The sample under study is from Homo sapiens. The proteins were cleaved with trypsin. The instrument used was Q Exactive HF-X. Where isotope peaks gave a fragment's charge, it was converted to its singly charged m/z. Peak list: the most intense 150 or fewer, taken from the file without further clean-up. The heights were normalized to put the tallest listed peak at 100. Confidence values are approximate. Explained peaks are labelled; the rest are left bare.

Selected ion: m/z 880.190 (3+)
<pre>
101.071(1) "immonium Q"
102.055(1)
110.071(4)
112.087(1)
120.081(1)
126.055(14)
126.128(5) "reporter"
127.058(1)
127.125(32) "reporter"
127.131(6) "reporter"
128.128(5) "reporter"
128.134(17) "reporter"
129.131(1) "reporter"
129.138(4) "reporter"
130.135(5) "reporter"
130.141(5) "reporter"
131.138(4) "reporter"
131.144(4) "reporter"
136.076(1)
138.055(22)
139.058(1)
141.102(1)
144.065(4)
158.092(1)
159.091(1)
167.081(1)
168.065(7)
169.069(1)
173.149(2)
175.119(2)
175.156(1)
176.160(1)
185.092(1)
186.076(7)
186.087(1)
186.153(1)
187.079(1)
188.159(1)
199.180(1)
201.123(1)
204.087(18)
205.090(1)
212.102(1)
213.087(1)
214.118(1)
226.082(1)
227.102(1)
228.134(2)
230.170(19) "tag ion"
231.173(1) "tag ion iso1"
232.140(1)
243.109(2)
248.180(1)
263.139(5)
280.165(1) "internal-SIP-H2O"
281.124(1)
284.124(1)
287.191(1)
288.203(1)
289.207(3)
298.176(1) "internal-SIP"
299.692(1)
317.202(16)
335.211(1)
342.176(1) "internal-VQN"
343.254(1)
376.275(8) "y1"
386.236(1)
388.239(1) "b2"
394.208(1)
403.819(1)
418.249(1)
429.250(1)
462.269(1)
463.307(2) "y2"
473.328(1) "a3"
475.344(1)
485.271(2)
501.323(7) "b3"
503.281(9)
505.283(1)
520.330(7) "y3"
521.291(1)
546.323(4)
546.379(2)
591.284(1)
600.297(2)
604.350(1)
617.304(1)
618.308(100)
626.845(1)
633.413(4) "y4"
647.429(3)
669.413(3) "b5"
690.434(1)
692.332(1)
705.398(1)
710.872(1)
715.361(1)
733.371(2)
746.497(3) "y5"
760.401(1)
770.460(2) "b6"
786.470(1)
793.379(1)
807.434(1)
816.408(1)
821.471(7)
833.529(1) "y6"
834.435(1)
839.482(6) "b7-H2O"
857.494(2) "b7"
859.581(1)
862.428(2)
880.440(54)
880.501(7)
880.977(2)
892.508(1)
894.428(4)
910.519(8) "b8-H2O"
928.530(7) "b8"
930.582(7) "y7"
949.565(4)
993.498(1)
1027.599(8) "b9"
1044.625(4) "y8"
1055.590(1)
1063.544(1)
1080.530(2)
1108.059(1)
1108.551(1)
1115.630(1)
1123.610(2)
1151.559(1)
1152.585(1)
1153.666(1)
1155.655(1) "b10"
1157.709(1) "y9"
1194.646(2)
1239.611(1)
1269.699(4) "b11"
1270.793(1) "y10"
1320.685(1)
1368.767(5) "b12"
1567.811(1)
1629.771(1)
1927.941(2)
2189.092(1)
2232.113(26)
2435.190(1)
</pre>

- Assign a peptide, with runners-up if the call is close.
  - [TMT6plex]-ASIPATSAVQNVLINPSLIGSK[TMT6plex], confident, 99%

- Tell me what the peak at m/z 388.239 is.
  At m/z 388.239: b2, corresponding to the first 2 residues (AS), charge 1+.